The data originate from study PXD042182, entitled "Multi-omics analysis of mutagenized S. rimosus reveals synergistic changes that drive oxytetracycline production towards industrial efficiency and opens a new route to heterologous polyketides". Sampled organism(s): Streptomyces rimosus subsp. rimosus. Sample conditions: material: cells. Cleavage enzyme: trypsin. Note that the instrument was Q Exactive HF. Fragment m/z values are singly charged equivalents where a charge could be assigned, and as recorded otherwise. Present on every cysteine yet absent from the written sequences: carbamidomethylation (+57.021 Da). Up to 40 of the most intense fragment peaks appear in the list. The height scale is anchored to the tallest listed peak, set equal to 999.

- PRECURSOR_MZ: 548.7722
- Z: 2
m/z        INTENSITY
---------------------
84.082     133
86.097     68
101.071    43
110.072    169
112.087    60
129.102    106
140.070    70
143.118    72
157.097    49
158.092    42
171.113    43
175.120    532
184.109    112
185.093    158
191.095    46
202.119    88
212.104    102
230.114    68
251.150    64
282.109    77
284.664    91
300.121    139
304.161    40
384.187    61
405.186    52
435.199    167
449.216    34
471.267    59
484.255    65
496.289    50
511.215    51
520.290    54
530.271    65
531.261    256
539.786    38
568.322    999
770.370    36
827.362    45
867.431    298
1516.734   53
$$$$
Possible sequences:
1. QTPSDPPAAGR [98%]
PTMs: none; Mass error: -0.9 ppm; Intensity explained: 61%; Observed mass: 1095.530 Da; Stretches of unproven order: Q1-T2, S4-D5, P7-G10
Matched peaks: 175.120 is y1 +R, 471.267 is y5, 568.322 is y6 +P, 284.664 is y6++, 770.370 is y8 +SD, 867.431 is y9 +P, 230.114 is b2 +QT, 158.092 is y1-NH3, 212.104 is b2-H2O, 511.215 is b5-H2O, 101.071 is a1, 202.119 is a2, 157.097 is int PS-CO, 185.093 is int PS, 282.109 is int PSD-H2O, 300.121 is int PSD, 112.087 is imm R-NH3